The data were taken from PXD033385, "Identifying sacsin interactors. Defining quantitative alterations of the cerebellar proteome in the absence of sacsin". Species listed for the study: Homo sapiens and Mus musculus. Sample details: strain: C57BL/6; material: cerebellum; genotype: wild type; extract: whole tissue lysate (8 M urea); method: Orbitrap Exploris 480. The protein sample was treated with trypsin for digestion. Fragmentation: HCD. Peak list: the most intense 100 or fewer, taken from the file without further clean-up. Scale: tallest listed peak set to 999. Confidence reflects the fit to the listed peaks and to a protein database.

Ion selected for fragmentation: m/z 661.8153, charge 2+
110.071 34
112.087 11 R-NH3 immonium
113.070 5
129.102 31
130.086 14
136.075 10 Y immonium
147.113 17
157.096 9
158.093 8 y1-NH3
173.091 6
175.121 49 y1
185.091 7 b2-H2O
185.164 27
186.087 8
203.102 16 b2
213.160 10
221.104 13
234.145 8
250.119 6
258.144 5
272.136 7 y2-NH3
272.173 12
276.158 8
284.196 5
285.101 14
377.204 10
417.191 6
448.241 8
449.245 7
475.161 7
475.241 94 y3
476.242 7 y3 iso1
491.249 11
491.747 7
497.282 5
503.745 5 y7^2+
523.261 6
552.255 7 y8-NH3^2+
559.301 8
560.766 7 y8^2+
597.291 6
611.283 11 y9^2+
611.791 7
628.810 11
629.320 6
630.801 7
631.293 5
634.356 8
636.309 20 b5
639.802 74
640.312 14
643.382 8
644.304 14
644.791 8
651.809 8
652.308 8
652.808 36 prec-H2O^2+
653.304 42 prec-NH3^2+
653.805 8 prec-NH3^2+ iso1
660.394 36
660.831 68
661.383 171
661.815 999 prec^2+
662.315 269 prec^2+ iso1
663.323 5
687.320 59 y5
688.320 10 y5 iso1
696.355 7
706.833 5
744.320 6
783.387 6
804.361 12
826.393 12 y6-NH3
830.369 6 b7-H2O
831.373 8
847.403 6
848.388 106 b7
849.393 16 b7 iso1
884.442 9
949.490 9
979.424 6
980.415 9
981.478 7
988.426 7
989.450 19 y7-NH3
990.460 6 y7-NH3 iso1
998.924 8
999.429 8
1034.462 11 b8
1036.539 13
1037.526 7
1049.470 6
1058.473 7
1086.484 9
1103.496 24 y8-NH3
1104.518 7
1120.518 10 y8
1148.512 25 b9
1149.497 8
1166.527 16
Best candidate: TTNYRPDWNR (near certain, 99%)
PTMs: none; Share of listed intensity explained: 67%; Cleavages seen: 7 of 9; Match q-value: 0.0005; Protein match: Selenoprotein M (Selenom, Q8VHC3); Location: 24-33; Protein's organism: Mus musculus; Precursor neutral mass: 1321.616 Da; Cleavage: one end was not made by the enzyme